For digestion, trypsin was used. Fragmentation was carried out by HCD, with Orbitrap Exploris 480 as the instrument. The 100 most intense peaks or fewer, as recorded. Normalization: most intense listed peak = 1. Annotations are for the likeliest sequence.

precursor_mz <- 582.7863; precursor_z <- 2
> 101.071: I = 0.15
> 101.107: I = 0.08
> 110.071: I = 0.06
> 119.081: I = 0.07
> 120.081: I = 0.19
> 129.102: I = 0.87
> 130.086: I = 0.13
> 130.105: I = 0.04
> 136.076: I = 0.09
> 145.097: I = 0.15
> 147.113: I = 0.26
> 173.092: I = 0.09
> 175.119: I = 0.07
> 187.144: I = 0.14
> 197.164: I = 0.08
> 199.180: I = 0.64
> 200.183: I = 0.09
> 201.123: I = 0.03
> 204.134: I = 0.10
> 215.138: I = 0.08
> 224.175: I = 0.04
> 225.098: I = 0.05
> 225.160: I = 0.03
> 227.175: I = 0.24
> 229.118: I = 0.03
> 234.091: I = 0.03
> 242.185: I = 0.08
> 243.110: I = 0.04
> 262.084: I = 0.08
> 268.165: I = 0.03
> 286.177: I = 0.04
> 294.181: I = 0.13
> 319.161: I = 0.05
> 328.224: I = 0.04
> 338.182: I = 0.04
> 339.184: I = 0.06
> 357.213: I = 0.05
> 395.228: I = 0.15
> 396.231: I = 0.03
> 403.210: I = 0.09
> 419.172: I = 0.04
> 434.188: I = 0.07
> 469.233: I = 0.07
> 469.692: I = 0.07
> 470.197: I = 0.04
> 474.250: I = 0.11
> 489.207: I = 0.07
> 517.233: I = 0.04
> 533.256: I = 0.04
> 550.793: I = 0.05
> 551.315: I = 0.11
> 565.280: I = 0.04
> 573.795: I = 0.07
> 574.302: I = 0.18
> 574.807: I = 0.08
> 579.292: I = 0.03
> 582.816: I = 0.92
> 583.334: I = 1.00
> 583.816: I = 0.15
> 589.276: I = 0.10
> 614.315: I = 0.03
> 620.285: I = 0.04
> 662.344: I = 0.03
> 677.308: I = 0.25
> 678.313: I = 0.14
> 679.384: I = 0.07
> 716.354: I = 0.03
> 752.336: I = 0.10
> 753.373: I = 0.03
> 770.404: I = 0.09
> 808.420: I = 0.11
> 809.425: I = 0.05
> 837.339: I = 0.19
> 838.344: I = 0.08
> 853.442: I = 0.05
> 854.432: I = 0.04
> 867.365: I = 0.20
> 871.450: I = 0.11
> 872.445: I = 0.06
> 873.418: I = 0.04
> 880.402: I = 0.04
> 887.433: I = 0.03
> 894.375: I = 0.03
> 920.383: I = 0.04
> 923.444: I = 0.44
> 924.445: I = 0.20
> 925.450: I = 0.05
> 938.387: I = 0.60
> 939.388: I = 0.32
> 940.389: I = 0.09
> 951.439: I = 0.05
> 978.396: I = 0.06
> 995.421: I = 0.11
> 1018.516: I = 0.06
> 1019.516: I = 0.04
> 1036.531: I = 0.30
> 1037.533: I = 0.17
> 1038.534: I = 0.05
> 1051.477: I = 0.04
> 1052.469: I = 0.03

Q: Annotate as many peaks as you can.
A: y1+ 147.113, y2+ 204.134, y3+ 319.161, y4+ 434.188, y5+ 533.256, y6+ 620.285, y7+ 677.308, y8+ 837.339, y8++ 419.172, y9+ 938.387, y9++ 469.692, y10+ 1051.477, b2+ 227.175, b3+ 328.224, y1-H2O+ 129.102, y1-NH3+ 130.086, y9-H2O+ 920.383, y10-H2O++ 517.233, a2+ 199.180, imm. K 101.107, y1-H2O+ 13C 130.105, a2+ 13C 200.183, y9++ 13C 470.197, y7+ 13C 678.313, y8+ 13C 838.344, y9+ 13C 939.388, y9+ 13C2 940.389

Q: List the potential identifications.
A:
1) LITC[Carbamidomethyl]GSVDDGK (prob. 90%)
Probable co-eluting peptide: KLDEQGVTFK (2+, m/z 582.82): b2+ 242.185, y2+ 294.181, b3+ 357.213, y3+ 395.228, y5+ 551.315, b5+ 614.315, b7+ 770.404, y7+ 808.420, b8+ 871.450, y8+ 923.444, b9+ 1018.516, y9+ 1036.531